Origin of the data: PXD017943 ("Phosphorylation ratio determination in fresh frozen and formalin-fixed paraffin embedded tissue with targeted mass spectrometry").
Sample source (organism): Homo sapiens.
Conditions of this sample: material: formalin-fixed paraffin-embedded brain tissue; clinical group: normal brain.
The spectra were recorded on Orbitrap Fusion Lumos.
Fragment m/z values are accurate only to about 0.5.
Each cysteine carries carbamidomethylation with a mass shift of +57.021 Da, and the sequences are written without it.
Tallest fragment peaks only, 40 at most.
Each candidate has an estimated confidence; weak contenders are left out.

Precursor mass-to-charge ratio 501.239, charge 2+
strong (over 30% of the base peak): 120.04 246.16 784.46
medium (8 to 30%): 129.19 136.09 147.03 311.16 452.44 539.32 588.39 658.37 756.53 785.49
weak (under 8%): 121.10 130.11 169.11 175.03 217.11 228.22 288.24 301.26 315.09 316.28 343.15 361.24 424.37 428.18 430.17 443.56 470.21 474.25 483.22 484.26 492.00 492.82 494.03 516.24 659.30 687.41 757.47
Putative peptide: FS[+79.9663]VNLDVK (very strong, 99%)
Calculated mass: 1000.4631 Da
Explained intensity: 33%
Bonds covered: 6 of 7
Source protein: Alpha-crystallin B chain (CRYAB, P02511)
Position in protein: 75-82
Order not shown by the fragments: F1-S2
Peak assignments: 129.19 y1-H2O; 147.03 y1; 217.11 b2-H3PO4; 228.22 y2-H2O; 246.16 y2; 315.09 b2; 343.15 y3-H2O; 361.24 y3; 430.17 b4-H3PO4; 452.44 precursor-H3PO4^2+; 474.25 y4; 588.39 y5; 658.37 b6-H3PO4; 659.30 b6-H3PO4 M+1; 687.41 y6; 756.53 y7-H3PO4